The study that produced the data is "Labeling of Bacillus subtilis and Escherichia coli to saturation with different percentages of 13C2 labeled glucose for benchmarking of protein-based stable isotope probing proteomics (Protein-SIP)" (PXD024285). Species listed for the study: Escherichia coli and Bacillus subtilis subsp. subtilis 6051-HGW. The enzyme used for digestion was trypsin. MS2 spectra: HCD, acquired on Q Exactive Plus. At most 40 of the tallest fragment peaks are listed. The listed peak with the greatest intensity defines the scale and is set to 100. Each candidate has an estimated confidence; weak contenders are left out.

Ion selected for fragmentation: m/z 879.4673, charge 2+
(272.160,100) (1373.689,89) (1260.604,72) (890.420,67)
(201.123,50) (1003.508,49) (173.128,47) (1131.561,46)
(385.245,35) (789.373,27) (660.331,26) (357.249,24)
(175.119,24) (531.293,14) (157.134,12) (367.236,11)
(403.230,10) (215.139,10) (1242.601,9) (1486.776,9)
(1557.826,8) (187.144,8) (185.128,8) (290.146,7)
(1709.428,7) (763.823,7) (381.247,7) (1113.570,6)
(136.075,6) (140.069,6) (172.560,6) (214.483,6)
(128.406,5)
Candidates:
1) TVAILEQLTEEQLDR | 99%
Mods: none
Formula: C75H128N20O28
Precursor error: -0.4 ppm
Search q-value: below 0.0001
Protein match: Uncharacterized protein YjoA (yjoA, O34334)
Observed mass: 1756.920 Da
Order taken from the database: T1-V2
Fragment annotation:
157.134: internal AI-CO
173.128: a2
175.119: y1
185.128: internal AI
187.144: internal LT-CO
201.123: b2
215.139: internal LT
272.160: b3
290.146: y2
357.249: a4
367.236: b4-H2O
385.245: b4
403.230: y3
531.293: y4
660.331: y5
789.373: y6
890.420: y7
1003.508: y8
1131.561: y9
1242.601: y10-H2O
1260.604: y10
1373.689: y11
1486.776: y12